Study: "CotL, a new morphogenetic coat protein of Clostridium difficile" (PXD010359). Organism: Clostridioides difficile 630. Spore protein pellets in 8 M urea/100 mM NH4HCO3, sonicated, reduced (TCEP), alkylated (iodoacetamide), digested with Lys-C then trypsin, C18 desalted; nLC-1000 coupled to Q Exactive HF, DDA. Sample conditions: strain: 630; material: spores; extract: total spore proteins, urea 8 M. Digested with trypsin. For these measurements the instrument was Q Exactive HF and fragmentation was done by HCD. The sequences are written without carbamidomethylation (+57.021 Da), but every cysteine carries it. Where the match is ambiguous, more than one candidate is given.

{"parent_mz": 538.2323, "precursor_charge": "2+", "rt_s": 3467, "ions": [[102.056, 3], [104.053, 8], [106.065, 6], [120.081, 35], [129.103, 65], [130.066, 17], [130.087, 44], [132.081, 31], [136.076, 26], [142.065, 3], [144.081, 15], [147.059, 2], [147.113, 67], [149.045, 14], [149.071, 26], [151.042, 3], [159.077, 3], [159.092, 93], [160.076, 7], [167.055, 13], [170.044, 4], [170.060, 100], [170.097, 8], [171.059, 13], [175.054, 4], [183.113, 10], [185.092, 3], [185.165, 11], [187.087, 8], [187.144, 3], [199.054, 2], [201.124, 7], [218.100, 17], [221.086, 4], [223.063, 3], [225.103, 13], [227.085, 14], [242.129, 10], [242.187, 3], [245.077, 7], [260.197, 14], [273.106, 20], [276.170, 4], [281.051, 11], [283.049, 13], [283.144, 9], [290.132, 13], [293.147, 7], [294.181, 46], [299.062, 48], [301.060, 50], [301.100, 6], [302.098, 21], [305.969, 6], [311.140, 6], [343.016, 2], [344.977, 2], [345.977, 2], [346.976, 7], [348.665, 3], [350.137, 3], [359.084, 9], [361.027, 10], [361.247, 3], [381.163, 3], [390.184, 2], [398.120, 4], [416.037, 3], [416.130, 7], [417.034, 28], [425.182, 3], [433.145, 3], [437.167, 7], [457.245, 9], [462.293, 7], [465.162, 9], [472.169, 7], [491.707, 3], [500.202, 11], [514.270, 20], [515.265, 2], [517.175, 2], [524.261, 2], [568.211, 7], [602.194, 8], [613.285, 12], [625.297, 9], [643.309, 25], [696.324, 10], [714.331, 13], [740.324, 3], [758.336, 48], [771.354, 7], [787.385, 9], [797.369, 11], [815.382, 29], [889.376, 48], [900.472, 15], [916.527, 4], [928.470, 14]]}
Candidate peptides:
* WMDEGYFK (confidence 99%)
Formula: C51H66N10O14S; Source protein: Valine--tRNA ligase (valS, Q180A1); Location: 23-30; Order not shown by the fragments: none
Matched peaks:
159.092,immonium W
147.113,y1
129.103,y1-H2O
758.336,y6
889.376,y7
294.181,y2
130.087,y1-NH3
120.081,immonium F
136.076,immonium Y
643.309,y5
302.098,internal DEG
514.270,y4
290.132,a2
465.162,internal DEGY
457.245,y3
625.297,y5-H2O
104.053,immonium M
276.170,y2-H2O
350.137,internal EGY
102.056,immonium E
740.324,y6-H2O